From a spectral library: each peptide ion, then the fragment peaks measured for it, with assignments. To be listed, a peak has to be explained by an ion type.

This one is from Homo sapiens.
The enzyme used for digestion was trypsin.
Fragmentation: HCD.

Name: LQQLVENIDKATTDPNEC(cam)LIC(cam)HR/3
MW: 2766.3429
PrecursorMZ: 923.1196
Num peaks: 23
101.071 23 imm. Q
110.071 19 imm. H
175.118 39 y1
214.154 14 a2
225.123 28 b2-NH3
242.149 100 b2
312.177 14 y2
353.181 14 b3-NH3
370.208 66 b3
472.207 40 y3
483.290 20 b4
585.292 16 y4
599.775 66 y9++
698.374 14 y5
858.409 19 y6
1084.995 12 y18-NH3++
1093.495 26 y18++
1143.032 32 y19++
1198.542 59 y9
1199.554 59 y9 isotope
1255.093 25 y21-NH3++
1263.609 21 y21++
1569.795 16 b14
Posterior probability: 0.99

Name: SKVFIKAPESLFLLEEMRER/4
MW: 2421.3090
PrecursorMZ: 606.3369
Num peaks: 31
120.081 43 imm. F
175.119 16 y1
198.124 14 b2-H2O
199.107 13 b2-NH3
216.134 64 b2
219.150 18 internal VF-CO
242.186 12 internal IK
247.144 34 internal VF
296.154 9 y4++
297.190 13 b3-H2O
315.202 30 b3
460.289 9 internal FIKA
481.738 8 y7++
538.283 18 y8++
550.284 37 y13+++
602.083 10 p-NH3++++
611.816 24 y9++
612.318 29 y9++ isotope
616.662 13 y15+++
616.995 23 y15+++ isotope
654.356 12 y16+++
668.363 10 y10++
703.371 29 y17+++
711.874 39 y11++
736.400 45 y18+++
776.392 16 y12++
776.893 17 y12++ isotope
824.922 100 y13++
860.439 71 y14++
924.487 39 y15++
981.031 16 y16++
Posterior probability: 0.99